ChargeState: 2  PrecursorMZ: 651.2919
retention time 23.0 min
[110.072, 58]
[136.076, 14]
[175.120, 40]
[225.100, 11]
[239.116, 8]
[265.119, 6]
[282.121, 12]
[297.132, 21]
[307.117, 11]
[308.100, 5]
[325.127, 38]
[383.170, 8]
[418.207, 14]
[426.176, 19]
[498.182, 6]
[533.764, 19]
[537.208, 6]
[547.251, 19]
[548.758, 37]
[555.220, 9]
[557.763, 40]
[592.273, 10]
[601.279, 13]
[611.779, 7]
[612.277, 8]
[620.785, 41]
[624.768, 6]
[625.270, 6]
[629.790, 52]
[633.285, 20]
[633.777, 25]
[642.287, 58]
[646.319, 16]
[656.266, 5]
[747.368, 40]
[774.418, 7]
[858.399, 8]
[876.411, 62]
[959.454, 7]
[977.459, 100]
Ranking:
1. [+43.0058]-GSHTETVEQDR [near certain]
Error: +3.7 ppm
Backbone bonds with an ion: 9 of 10
From protein: Cornulin (CRNN, Q9UBG3)
Location: 352-362
Peak assignments: 110.072 = immonium H, 175.120 = y1, 225.100 = int(SH), 239.116 = int(HT), 297.132 = a3, 307.117 = b3-18, 325.127 = b3, 418.207 = y3, 426.176 = b4, 537.208 = b5-18, 547.251 = y4, 548.758 = y9-18(2+), 555.220 = b5, 557.763 = y9(2+), 592.273 = y10-18(2+), 601.279 = y10(2+), 642.287 = precursor-18(2+), 646.319 = y5, 656.266 = b6, 747.368 = y6, 858.399 = y7-18, 876.411 = y7, 959.454 = y8-18, 977.459 = y8

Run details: Sample origin: Homo sapiens. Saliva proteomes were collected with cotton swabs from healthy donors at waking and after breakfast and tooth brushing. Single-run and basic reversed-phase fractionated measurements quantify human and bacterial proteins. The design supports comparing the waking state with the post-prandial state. Recorded for this sample: material: saliva; clinical group: healthy; fraction: 1. Method used for fragmentation: HCD.